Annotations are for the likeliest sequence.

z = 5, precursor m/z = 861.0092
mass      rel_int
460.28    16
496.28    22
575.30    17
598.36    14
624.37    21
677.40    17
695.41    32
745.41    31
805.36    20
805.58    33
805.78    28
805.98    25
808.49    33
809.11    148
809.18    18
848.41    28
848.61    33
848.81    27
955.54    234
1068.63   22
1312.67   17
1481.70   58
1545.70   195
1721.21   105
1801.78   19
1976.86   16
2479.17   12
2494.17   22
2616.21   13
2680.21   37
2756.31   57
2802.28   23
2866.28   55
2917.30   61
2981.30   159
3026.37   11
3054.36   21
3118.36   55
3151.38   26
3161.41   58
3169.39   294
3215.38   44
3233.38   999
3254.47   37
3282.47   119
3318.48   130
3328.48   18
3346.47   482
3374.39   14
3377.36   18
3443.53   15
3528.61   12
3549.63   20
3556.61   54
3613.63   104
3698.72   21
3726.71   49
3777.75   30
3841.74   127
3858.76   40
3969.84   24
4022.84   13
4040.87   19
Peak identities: 460.28 is y4, 575.30 is y5, 745.41 is y7, 955.54 is y9, 1068.63 is y10, 2756.31 is y25, 1545.70 is b13, 1976.86 is b16, 2494.17 is b21, 2680.21 is b23, 2866.28 is b25, 2981.30 is b26, 3118.36 is b27, 3233.38 is b28, 3346.47 is b29, 3443.53 is b30, 3556.61 is b31, 3613.63 is b32, 3726.71 is b33, 3841.74 is b34, 3969.84 is b35, 4040.87 is b36, 1481.70 is b13-CH4SO, 2616.21 is b23-CH4SO, 2802.28 is b25-CH4SO, 2917.30 is b26-CH4SO, 3054.36 is b27-CH4SO, 3169.39 is b28-CH4SO, 3215.38 is b28-H2O, 3282.47 is b29-CH4SO, 3328.48 is b29-H2O, 3549.63 is b32-CH4SO, 3777.75 is b34-CH4SO, 4022.84 is b36-H2O, 3318.48 is a29, 3528.61 is a31, 3698.72 is a33, 496.28 is int(PIGID), 624.37 is int(PIGIDK)
Best hit: IHLEGRC[Carbamidomethyl]GGRM[Oxidation]FDC[Carbamidomethyl]RDVAFTVGEGEDHDIPIGIDKALE (confidence 90%)
Mods: carbamidomethylation on C7, oxidation on M11 and carbamidomethylation on C14 | Chemical formula: C182H286N54O61S3 | Bonds covered: 16 of 37 | Protein's organism: Homo sapiens | Precursor neutral mass: 4300.010 Da | Order taken from the database: I1-D13, C14-D16, V17-V21, G22-E23, G24-E25, L37-E38

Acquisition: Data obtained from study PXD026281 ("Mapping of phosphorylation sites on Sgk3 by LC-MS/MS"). The sample derives from Homo sapiens. Experimental condition: strain: HEK 293T cells (expression host); material: purified recombinant Sgk3 protein; extract: GluC digest. Digestion enzyme: Glu-C. Acquisition was done on Q Exactive. Multiply charged fragments may be listed at their singly charged m/z, since the data were charge-deconvoluted.